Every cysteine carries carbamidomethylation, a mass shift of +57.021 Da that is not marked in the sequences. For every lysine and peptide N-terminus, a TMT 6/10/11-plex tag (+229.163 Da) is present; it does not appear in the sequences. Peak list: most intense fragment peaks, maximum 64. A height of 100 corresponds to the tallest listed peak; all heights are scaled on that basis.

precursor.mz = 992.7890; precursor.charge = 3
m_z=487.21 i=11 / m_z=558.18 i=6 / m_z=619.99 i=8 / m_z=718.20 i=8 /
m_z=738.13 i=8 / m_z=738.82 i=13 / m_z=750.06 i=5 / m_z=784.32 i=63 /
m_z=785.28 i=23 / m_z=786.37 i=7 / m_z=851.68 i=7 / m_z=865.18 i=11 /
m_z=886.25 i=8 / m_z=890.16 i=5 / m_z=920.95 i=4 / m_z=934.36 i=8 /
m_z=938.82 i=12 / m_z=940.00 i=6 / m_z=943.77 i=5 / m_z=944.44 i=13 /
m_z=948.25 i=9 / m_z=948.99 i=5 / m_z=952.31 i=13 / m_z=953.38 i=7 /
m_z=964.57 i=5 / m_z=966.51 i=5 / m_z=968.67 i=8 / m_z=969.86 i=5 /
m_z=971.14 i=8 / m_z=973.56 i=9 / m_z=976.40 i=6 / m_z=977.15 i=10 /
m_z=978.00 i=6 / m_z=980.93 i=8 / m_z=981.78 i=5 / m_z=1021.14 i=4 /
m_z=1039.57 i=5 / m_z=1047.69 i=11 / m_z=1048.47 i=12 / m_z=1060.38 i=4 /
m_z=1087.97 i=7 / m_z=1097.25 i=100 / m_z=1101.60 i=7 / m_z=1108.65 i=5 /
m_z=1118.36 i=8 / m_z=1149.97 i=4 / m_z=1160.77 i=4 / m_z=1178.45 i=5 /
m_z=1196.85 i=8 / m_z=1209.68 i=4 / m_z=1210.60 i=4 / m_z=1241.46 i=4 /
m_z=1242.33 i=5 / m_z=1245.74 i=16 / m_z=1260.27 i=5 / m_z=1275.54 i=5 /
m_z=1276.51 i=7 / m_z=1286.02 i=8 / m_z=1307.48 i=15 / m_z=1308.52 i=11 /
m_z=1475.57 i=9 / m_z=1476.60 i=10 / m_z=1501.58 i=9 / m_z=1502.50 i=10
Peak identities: -
Candidate: no peptide assigned

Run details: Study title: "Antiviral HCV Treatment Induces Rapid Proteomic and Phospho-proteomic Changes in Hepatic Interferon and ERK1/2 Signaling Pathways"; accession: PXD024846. The sample was sourced from Homo sapiens. Recorded for this sample: material: liver biopsy; clinical group: chronic hepatitis C virus infection; treatment: before and after direct-acting antiviral therapy mixed in TMT plex. Data were collected on Orbitrap Fusion. Fragments were measured at unit resolution, so match them within 0.5 m/z.